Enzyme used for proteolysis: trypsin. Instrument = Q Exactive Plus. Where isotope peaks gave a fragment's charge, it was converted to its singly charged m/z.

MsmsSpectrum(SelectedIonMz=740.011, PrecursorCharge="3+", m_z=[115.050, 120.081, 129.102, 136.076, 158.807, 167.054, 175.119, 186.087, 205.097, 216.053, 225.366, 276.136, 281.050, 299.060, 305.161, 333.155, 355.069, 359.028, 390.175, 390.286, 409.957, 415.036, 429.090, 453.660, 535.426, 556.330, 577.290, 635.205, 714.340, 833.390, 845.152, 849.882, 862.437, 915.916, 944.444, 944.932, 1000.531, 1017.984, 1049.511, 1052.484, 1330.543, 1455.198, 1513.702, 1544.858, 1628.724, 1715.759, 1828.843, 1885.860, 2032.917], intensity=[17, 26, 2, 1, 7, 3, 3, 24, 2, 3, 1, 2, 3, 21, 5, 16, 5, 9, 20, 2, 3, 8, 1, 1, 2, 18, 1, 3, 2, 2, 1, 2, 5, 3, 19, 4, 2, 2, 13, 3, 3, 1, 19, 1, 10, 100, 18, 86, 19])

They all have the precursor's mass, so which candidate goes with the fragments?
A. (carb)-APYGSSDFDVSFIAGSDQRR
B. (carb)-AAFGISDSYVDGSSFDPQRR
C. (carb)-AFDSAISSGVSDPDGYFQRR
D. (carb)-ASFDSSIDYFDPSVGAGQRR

Answer: B

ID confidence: 90%
Peak labels:
y1	175.12
y4	556.33
y9	1049.51
y13	1513.70
y14	1628.72
y15	1715.76
y16	1828.84
y17	1885.86
y18	2032.92
y19^2	1052.48
b1	115.05
b2	186.09
b3	333.16
b4	390.18
a3	305.16
FG internal	205.10
imm F	120.08
imm Y	136.08